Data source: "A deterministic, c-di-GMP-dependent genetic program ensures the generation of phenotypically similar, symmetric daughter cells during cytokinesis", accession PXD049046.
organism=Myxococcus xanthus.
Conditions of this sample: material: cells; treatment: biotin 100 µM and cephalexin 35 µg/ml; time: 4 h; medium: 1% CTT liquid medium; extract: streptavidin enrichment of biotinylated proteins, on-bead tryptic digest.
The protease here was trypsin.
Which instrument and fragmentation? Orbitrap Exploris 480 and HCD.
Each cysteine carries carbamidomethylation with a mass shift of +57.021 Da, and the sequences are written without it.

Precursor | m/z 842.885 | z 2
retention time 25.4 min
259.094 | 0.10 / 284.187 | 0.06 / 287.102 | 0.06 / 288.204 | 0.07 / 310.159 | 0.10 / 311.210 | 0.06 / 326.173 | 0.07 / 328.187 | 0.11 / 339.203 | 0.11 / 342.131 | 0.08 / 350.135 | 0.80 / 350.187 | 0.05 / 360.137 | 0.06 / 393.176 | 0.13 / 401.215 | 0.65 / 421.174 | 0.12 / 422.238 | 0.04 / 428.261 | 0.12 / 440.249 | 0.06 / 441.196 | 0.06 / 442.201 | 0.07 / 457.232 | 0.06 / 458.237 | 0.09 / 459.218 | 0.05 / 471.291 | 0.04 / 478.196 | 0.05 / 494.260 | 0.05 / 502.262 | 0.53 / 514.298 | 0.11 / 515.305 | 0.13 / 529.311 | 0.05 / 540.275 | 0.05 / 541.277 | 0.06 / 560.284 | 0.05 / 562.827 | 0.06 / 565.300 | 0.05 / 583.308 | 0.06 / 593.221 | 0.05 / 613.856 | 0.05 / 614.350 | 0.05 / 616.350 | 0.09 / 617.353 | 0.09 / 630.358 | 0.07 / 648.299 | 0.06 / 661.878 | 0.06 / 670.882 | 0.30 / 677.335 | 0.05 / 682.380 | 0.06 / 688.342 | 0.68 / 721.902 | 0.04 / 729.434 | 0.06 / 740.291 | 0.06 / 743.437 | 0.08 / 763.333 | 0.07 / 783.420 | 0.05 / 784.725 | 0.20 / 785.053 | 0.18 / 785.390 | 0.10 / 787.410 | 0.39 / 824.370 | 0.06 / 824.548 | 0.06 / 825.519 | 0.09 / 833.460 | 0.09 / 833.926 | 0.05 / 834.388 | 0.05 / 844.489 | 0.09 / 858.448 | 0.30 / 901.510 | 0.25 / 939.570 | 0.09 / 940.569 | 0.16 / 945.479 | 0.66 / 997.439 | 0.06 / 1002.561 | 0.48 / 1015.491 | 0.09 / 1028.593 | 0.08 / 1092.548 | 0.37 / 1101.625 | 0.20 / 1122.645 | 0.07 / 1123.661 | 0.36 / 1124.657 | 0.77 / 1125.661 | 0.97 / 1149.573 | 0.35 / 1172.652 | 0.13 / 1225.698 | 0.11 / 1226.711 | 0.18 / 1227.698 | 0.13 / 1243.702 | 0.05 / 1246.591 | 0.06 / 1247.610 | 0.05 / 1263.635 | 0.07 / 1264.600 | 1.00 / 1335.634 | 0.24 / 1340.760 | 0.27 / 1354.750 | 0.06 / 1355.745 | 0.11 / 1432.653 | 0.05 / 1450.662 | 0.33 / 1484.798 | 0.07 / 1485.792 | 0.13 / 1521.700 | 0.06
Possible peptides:
* YADAN(+0.98)GFSAVWTPER | 0.99
Calculated monoisotopic mass: 1683.7529 Da; Share of listed intensity explained: 42%; Cleavages seen: 12 of 14; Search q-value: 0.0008; Source protein: Amino acid adenylation domain-containing protein (HNV28_34575, A0A7Y4MUP0); Location: 3239-3253; Taxon: Myxococcus xanthus; Precursor neutral mass: 1683.755 Da; Order not fixed by the main ion series: P13-R15
Annotated peaks: b3 (350.135) | a4 (393.176) | y3 (401.215) | b4 (421.174) | y4 (502.262) | b6 (593.221) | y5 (688.342) | b7 (740.291) | y6 (787.410) | y7 (858.448) | y8 (945.479) | y9 (1092.548) | y10 (1149.573) | y11-H2O (1246.591) | y11 (1264.600) | y12 (1335.634) | y13-H2O (1432.653) | y13 (1450.662) | y14 (1521.700)